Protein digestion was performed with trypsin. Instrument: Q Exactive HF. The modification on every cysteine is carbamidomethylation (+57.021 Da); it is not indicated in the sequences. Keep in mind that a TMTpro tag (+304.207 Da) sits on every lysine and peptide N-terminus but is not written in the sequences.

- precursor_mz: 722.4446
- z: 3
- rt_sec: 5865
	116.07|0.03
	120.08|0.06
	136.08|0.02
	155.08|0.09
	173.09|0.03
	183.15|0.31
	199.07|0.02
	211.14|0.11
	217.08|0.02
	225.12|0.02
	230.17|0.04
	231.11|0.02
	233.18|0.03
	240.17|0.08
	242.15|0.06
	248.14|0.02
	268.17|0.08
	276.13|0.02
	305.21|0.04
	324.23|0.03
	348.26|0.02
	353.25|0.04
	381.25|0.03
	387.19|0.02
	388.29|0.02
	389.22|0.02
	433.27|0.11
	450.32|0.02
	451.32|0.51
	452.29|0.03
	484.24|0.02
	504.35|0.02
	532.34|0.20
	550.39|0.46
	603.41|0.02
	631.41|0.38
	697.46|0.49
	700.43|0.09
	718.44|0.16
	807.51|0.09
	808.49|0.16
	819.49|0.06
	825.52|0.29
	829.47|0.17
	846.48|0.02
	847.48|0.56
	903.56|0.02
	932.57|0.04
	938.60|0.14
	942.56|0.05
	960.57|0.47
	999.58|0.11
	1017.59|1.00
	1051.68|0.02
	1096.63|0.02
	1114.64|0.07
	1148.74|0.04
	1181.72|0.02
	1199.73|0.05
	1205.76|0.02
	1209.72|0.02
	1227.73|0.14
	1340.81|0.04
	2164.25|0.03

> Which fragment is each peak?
{"F immonium": 120.08, "GP internal": 155.08, "PI-CO internal": 183.15, "SE-H2O internal": 199.07, "PI internal": 211.14, "SE internal": 217.08, "IQ internal": 242.15, "QF-CO internal": 248.14, "LGP internal": 268.17, "QF internal": 276.13, "intact tag": 305.21, "PII internal": 324.23, "LGPI internal": 381.25, "SELG internal": 387.19, "IQF internal": 389.22, "b1": 433.27, "y1": 451.32, "PIIQ internal": 452.29, "a2": 504.35, "b2": 532.34, "y2": 550.39, "a3": 603.41, "b3": 631.41, "y3": 697.46, "b4-H2O": 700.43, "b4": 718.44, "y4-H2O": 807.51, "y4-NH3": 808.49, "a5": 819.49, "y4": 825.52, "b5-H2O": 829.47, "b5": 847.48, "a6": 932.57, "y5": 938.60, "b6-H2O": 942.56, "b6": 960.57, "b7-H2O": 999.58, "b7": 1017.59, "y6": 1051.68, "b8-H2O": 1096.63, "b8": 1114.64, "y7": 1148.74, "a9": 1199.73, "y8": 1205.76, "b9-H2O": 1209.72, "b9": 1227.73, "b10": 1340.81}

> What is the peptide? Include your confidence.
- QVVSELGPIIQFVK (prob. 99%)

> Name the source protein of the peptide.
Metaxin 2 (Mtx2, A0A8I5ZX94), residues 80 to 93.

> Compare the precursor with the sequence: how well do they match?
From the calculated m/z, 722.4445, an error of +0.1 ppm follows.

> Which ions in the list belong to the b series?
b1, b2, b3, b4, b5, b6, b7, b8, b9 and b10.